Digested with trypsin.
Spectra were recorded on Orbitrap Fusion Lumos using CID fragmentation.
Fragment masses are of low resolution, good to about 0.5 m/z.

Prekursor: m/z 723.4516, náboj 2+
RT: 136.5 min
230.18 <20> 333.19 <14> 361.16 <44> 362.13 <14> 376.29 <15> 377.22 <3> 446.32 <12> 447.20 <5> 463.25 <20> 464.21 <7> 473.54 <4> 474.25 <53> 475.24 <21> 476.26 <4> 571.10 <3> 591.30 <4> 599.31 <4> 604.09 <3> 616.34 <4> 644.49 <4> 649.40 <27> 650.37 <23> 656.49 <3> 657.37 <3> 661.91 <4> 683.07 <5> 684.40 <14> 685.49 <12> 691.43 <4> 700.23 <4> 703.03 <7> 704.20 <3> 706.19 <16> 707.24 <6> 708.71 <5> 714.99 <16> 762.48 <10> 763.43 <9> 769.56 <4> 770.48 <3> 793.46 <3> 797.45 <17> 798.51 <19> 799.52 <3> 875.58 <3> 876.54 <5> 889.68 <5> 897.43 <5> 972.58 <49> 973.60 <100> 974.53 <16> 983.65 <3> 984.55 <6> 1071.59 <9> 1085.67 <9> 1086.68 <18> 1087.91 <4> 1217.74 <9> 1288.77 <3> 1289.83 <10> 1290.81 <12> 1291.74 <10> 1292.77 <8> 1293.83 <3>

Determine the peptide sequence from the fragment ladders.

With a charge of 2+, the precursor at m/z 723.4516 amounts to 1444.889 Da as a neutral molecule.

Start at 19.018 (water plus a proton) and follow the y series from the C-terminus:
y1 376.29: +357.27 = K(+229.16)
y2 463.25: +86.96 = S
y3 649.40: +186.15 = W
y4 762.48: +113.08 = L/I
y5 875.58: +113.10 = L/I
y6 972.58: +97.00 = P
y7 1085.67: +113.09 = L/I
Remainder from the last y ion to MH+: 360.23 = M with the terminal +229.16

For the b series, read from the N-terminus and start from a proton (1.007):
b1 361.16: +360.15 = M with the terminal +229.16
b2 474.25: +113.09 = L/I
b4 684.40: +210.15 = maybe L/I + P; order not shown
b5 797.45: +113.05 = L/I
b6 983.65: +186.20 = W
The whole peptide (MH+ - H2O) lies 444.24 above the last b ion, matching maybe K(+229.16) + S; order not shown

Matched to [+229.1629]-MLPLIWSK[+229.1629], 1444.888 Da calc. The masses do not tell L from I, so that choice is not read from the ladders.

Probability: 99%
Annotation:
| m/z | ion |
|---|---|
| 474.25 | b2 |
| 972.58 | y6 |
| 361.16 | b1 |
| 649.40 | y3 |
| 475.24 | b2 isotope |
| 463.25 | y2 |
| 797.45 | b5 |
| 376.29 | y1 |
| 362.13 | b1 isotope |
| 333.19 | a1 |
| 684.40 | b4 |
| 446.32 | a2 or y2-NH3 |
| 762.48 | y4 |
| 1085.67 | y7 |
| 464.21 | y2 isotope |
| 769.56 | a5 |
| 983.65 | b6 |
| 875.58 | y5 |
| 377.22 | y1 isotope |
| 656.49 | a4 |